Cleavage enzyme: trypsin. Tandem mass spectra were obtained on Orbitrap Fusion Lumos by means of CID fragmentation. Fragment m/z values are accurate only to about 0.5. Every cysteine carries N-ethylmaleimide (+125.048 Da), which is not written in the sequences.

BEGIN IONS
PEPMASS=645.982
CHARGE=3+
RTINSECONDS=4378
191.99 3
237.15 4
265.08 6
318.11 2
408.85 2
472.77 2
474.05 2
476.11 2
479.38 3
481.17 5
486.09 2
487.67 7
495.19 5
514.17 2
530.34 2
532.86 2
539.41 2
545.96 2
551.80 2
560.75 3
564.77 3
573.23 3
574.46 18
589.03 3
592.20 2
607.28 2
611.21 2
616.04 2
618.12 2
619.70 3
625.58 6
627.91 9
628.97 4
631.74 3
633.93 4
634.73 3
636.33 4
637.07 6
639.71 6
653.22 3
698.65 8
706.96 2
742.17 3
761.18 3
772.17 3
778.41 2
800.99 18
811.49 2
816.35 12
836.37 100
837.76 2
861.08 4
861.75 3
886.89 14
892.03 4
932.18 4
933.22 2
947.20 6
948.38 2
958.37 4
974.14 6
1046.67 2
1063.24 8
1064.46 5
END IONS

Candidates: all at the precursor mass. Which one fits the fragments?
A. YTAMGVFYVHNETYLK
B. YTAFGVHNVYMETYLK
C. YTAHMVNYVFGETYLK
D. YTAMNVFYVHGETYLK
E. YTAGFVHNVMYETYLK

E
Matched b and y ions stand at 7 for A, 12 for B, 10 for C, 8 for D and 16 for E.

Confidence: 0.99
Assigned peaks:
237.15,a2
265.08,b2
495.19,b9^2
560.75,b10^2
653.22,y5
706.96,b12^2
800.99,y13^2
816.35,y6
836.37,y14^2